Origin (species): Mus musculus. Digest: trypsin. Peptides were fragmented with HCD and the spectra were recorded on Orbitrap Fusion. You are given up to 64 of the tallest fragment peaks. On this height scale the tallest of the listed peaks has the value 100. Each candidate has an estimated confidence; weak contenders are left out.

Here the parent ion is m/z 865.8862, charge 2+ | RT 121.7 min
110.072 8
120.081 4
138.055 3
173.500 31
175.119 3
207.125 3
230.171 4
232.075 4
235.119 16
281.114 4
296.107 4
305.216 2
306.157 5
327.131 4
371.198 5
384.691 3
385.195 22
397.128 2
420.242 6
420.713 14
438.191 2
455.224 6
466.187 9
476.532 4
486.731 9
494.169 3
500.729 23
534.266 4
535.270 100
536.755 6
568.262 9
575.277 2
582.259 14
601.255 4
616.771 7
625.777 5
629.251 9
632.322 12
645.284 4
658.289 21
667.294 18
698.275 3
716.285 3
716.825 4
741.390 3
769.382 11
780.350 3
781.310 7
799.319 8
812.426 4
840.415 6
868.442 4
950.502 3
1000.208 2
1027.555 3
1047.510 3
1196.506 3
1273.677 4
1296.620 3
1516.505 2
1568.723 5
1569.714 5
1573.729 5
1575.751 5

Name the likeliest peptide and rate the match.
[+304.2071]-DDPHAC[+57.0215]YSTVFD, 99%

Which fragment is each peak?
281.11 -> y2; 568.26 -> y5; 1196.51 -> y10; 420.24 -> b1; 535.27 -> b2; 632.32 -> b3; 769.38 -> b4; 840.42 -> b5; 500.73 -> b6^2; 582.26 -> b7^2; 625.78 -> b8^2; 616.77 -> b8-H2O^2; 667.29 -> b9-H2O^2; 716.83 -> b10-H2O^2; 741.39 -> a4; 812.43 -> a5; 207.13 -> internal PH-CO; 232.08 -> internal AC[+57.0215]; 235.12 -> internal PH; 306.16 -> internal PHA; 466.19 -> internal PHAC[+57.0215]; 629.25 -> internal PHAC[+57.0215]Y; 716.29 -> internal PHAC[+57.0215]YS; 110.07 -> H immonium; 120.08 -> F immonium; 305.22 -> whole tag

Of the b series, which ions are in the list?
b1, b2, b3, b4, b5, b6, b7 and b8.

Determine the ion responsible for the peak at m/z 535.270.
Ion b2 is the peak at m/z 535.270: the first 2 residues (DD), charge 1+.

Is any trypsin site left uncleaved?
None present.

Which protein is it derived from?
Albumin (ALB, P02769, Bos taurus), residues 387 to 398.